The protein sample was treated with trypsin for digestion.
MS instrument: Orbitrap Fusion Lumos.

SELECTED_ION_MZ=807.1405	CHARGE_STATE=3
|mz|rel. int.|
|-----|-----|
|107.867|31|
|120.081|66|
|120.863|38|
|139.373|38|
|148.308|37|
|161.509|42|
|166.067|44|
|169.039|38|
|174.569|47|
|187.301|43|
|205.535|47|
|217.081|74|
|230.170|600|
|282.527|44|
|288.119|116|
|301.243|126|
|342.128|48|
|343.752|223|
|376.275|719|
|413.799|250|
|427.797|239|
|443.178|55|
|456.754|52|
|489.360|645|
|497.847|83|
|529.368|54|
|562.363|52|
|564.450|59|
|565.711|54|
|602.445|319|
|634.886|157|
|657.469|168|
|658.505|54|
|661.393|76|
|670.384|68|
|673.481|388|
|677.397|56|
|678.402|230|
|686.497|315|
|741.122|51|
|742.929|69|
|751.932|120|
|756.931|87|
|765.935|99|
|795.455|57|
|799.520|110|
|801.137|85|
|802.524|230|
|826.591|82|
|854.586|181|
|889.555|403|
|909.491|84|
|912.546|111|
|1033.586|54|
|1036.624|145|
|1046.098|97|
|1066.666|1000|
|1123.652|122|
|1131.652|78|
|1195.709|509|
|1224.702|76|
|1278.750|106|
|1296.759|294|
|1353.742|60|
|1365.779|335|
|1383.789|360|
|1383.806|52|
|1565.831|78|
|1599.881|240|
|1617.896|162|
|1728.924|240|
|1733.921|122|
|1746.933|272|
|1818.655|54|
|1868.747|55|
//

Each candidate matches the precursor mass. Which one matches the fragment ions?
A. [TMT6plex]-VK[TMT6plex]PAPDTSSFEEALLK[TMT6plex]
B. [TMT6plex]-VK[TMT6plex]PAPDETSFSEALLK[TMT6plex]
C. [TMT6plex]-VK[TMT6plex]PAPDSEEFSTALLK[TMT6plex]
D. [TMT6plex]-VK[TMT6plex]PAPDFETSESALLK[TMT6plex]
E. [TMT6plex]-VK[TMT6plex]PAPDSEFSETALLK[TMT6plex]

Best fit: B

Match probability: 99%
Peak identities: imm F at 120.081; int SE at 217.081; whole tag at 230.170; int SEA at 288.119; a1 at 301.243; int PDE at 342.128; b2^2 at 343.752; y1 at 376.275; b4^2 at 427.797; int PDET at 443.178; y2 at 489.360; y3 at 602.445; a2 at 658.505; y4 at 673.481; b2 at 686.497; b10-H2O^2 at 756.931; b10^2 at 765.935; p-H2O^3 at 801.137; y5 at 802.524; a4 at 826.591; b4 at 854.586; y6 at 889.555; b13^2 at 909.491; y7 at 1036.624; y15^2 at 1046.098; b6 at 1066.666; y8 at 1123.652; b7 at 1195.709; y9 at 1224.702; b8-H2O at 1278.750; b8 at 1296.759; y10 at 1353.742; b9-H2O at 1365.779; b9 at 1383.789; y12 at 1565.831; b11-H2O at 1599.881; b11 at 1617.896; b12-H2O at 1728.924; y14 at 1733.921; b12 at 1746.933